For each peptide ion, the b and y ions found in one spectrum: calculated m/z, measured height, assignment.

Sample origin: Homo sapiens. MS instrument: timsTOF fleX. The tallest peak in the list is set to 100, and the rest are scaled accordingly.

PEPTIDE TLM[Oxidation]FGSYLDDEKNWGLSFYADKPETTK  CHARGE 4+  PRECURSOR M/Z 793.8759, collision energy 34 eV
(349.208,26.27) = y3
(352.203,36.50) = y6 2+
(362.174,47.44) = b3
(478.251,28.10) = y4
(509.243,45.63) = b4
(526.767,27.73) = y9 2+
(575.304,13.13) = y5
(703.398,20.80) = y6
(728.870,17.88) = y13 2+
(816.360,24.82) = b7
(821.909,23.72) = y14 2+
(858.882,3.65) = b14 2+
(878.931,58.74) = y15 2+
(889.463,24.08) = y8
(929.444,10.58) = b8
(987.451,100.00) = b17 2+
(1007.499,20.07) = y17 2+
(1052.526,21.53) = y9
(1065.013,26.27) = y18 2+
(1122.526,21.17) = y19 2+
(1199.594,9.49) = y10
(1260.600,30.30) = y21 2+
(1304.116,21.90) = y22 2+

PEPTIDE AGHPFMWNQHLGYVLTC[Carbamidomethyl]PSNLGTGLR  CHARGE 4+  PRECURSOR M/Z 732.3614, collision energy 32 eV
(266.125,42.58) = b3
(457.756,70.31) = y9 2+
(503.294,85.16) = y5
(537.772,41.09) = y10 2+
(603.767,47.53) = b10 2+
(616.378,100.00) = y6
(641.286,26.73) = b6
(688.819,32.67) = b12 2+
(730.421,52.49) = y7
(770.351,51.46) = b13 2+
(817.453,34.16) = y8
(819.885,46.53) = b14 2+
(827.366,63.38) = b7
(876.427,29.71) = b15 2+
(914.505,52.00) = y9
(926.951,52.98) = b16 2+
(941.409,26.25) = b8
(1006.967,36.65) = b17 2+
(1074.536,40.60) = y10
(1175.584,29.20) = y11
(1206.526,14.86) = b10
(1319.610,22.28) = b11

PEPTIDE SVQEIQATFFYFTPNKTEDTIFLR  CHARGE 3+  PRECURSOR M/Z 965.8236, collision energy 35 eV
(288.203,33.72) = y2
(315.166,34.28) = b3
(435.271,35.40) = y3
(444.209,26.98) = b4
(557.293,52.25) = b5
(649.403,51.71) = y5
(667.359,36.52) = y11 2+
(685.352,38.21) = b6
(717.883,51.12) = y12 2+
(756.389,61.23) = b7
(791.417,39.89) = y13 2+
(857.436,26.98) = b8
(1020.017,33.15) = y16 2+
(1070.541,48.32) = y17 2+
(1106.060,65.72) = y18 2+
(1151.573,37.08) = b10
(1170.089,100.00) = y19 2+
(1226.631,22.47) = y20 2+
(1291.152,37.08) = y21 2+
(1355.182,53.96) = y22 2+

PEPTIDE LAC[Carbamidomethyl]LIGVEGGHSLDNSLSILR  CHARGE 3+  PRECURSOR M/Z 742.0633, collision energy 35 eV
(345.159,49.39) = b3
(401.287,39.50) = y3
(458.243,43.21) = b4
(488.319,39.50) = y4
(554.284,44.04) = b11 2+
(571.327,33.74) = b5
(601.403,10.29) = y5
(628.349,35.40) = b6
(684.865,79.44) = y13 2+
(688.435,35.79) = y6
(727.417,23.86) = b7
(749.386,25.93) = y14 2+
(798.921,67.48) = y15 2+
(802.478,20.58) = y7
(812.393,27.56) = b16 2+
(827.431,41.16) = y16 2+
(856.460,48.14) = b8
(883.973,100.00) = y17 2+
(913.481,34.16) = b9
(917.505,27.15) = y8
(940.515,24.69) = y18 2+
(1020.531,51.03) = y19 2+
(1056.049,37.87) = y20 2+
(1117.621,4.94) = y10

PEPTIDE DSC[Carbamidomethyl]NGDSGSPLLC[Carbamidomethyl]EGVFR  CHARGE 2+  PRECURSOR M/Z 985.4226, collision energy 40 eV
(322.187,51.66) = y2
(363.097,71.29) = b3
(421.256,100.00) = y3
(477.140,23.77) = b4
(478.277,46.73) = y4
(534.161,39.36) = b5
(607.320,70.51) = y5
(649.188,51.66) = b6
(736.220,67.24) = b7
(767.350,59.03) = y6
(793.242,8.20) = b8
(880.274,38.53) = b9
(880.435,46.73) = y7
(1090.411,54.93) = b11
(1090.571,73.78) = y9
(1177.603,44.26) = y10
(1203.495,64.75) = b12
(1234.625,48.36) = y11
(1321.657,87.70) = y12
(1492.568,27.88) = b14
(1607.748,44.26) = y15
(1648.658,41.80) = b16

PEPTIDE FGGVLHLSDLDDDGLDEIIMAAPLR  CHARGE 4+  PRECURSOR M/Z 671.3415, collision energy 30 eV
(329.689,3.71) = y6 2+
(361.187,8.29) = b4
(385.256,43.14) = y3
(386.231,6.57) = y7 2+
(456.293,50.59) = y4
(507.294,21.72) = y9 2+
(527.330,96.00) = y5
(577.796,34.86) = b11 2+
(611.330,23.72) = b6
(635.309,24.85) = b12 2+
(658.370,100.00) = y6
(692.823,28.86) = b13 2+
(721.333,51.12) = b14 2+
(724.414,17.14) = b7
(771.455,53.42) = y7
(777.875,25.44) = b15 2+
(811.446,12.85) = b8
(835.389,69.43) = b16 2+
(884.539,23.43) = y8
(899.910,32.57) = b17 2+
(926.473,12.85) = b9
(956.452,22.29) = b18 2+
(1012.994,28.30) = b19 2+
(1039.557,12.57) = b10
(1128.608,14.86) = y10
(1154.584,9.72) = b11
(1269.611,11.43) = b12
(1441.659,6.57) = b14

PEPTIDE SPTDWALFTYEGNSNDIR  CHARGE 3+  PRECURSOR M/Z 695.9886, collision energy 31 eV
(288.203,30.44) = y2
(388.188,9.40) = y7 2+
(401.167,19.54) = b4
(403.230,23.30) = y3
(517.273,28.96) = y4
(534.241,30.44) = y9 2+
(584.765,34.96) = y10 2+
(587.246,13.90) = b5
(604.305,19.54) = y5
(658.283,100.00) = b6
(718.348,18.42) = y6
(771.367,36.84) = b7
(775.369,48.88) = y7
(904.412,66.55) = y8
(918.436,3.76) = b8
(1019.483,14.28) = b9
(1067.475,15.78) = y9
(1168.523,20.68) = y10
(1182.547,9.40) = b10
(1311.589,9.77) = b11

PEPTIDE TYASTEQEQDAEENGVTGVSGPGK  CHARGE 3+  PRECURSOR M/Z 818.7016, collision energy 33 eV
(358.208,42.26) = y4
(423.187,100.00) = b4
(445.241,66.65) = y5
(524.235,19.64) = b5
(544.309,35.11) = y6
(551.280,47.61) = y12 2+
(601.330,35.72) = y7
(615.802,55.37) = y13 2+
(651.320,26.20) = y14 2+
(653.278,20.24) = b6
(702.378,70.21) = y8
(708.834,53.56) = y15 2+
(781.336,44.04) = b7
(801.446,35.72) = y9
(858.468,57.13) = y10
(901.414,73.83) = y18 2+
(910.379,29.17) = b8
(972.511,38.70) = y11
(1016.459,59.52) = y20 2+
(1038.438,23.22) = b9
(1059.975,35.11) = y21 2+
(1101.553,7.14) = y12
(1153.464,17.26) = b10
(1224.501,31.54) = b11
(1230.596,43.46) = y13
(1301.633,41.67) = y14
(1353.544,51.81) = b12

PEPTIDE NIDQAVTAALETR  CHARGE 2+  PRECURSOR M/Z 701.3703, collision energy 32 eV
(276.167,95.90) = y2
(343.161,48.29) = b3
(471.220,100.00) = b4
(518.293,35.38) = y4
(542.257,80.96) = b5
(589.330,56.45) = y5
(641.325,50.34) = b6
(660.367,59.18) = y6
(742.373,35.38) = b7
(761.415,75.49) = y7
(813.410,52.39) = b8
(860.484,65.97) = y8
(884.447,44.90) = b9
(931.521,91.16) = y9
(1059.579,65.28) = y10
(1126.574,29.25) = b11
(1174.606,65.97) = y11

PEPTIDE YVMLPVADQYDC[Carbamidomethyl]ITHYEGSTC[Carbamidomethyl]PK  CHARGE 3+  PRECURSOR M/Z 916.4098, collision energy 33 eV
(263.139,98.19) = b2
(394.180,42.72) = b3
(507.264,72.71) = b4
(774.422,92.72) = b7
(778.340,24.55) = y7
(889.449,70.90) = b8
(929.890,82.71) = y15 2+
(987.404,76.37) = y16 2+
(1022.922,68.16) = y17 2+
(1120.983,100.00) = y19 2+
(1121.993,62.74) = b19 2+
(1177.525,32.74) = y20 2+
(1243.045,72.71) = y21 2+
(1295.598,42.72) = b11

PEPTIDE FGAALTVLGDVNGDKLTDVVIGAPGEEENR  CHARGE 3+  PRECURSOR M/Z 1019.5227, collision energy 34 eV
(460.255,81.64) = b5
(547.247,56.10) = y4
(660.372,77.54) = b7
(773.456,46.95) = b8
(830.364,100.00) = y7
(901.401,57.13) = y8
(943.997,86.72) = b19 2+
(958.422,35.72) = y9
(993.531,75.49) = b20 2+
(1044.572,74.51) = b11
(1050.073,55.08) = b21 2+
(1071.506,13.27) = y10
(1078.583,63.28) = b22 2+
(1114.102,75.49) = b23 2+
(1158.615,81.64) = b12
(1170.575,67.33) = y11
(1485.718,27.54) = y14

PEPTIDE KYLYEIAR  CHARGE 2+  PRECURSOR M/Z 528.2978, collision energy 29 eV
(246.156,3.16) = y2
(292.166,5.22) = b2
(359.240,15.19) = y3
(405.250,8.23) = b3
(488.283,11.83) = y4
(568.313,2.27) = b4
(651.346,39.43) = y5
(697.356,6.90) = b5
(764.430,100.00) = y6
(810.440,1.58) = b6
(881.477,3.60) = b7
(927.493,84.77) = y7

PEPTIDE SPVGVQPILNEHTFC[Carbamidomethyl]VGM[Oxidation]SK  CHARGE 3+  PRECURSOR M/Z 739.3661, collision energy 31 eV
(284.160,55.47) = b3
(341.182,41.60) = b4
(438.202,62.06) = y4
(440.250,58.40) = b5
(568.309,48.17) = b6
(636.341,7.30) = b12 2+
(697.301,8.03) = y6
(778.446,36.50) = b8
(824.895,56.93) = y14 2+
(844.369,33.57) = y7
(888.924,50.34) = y15 2+
(918.459,50.34) = b17 2+
(938.458,46.00) = y16 2+
(945.417,8.76) = y8
(966.969,63.53) = y17 2+
(991.977,50.34) = b18 2+
(1005.573,37.23) = b10
(1016.503,100.00) = y18 2+
(1035.493,37.96) = b19 2+
(1438.645,40.87) = y12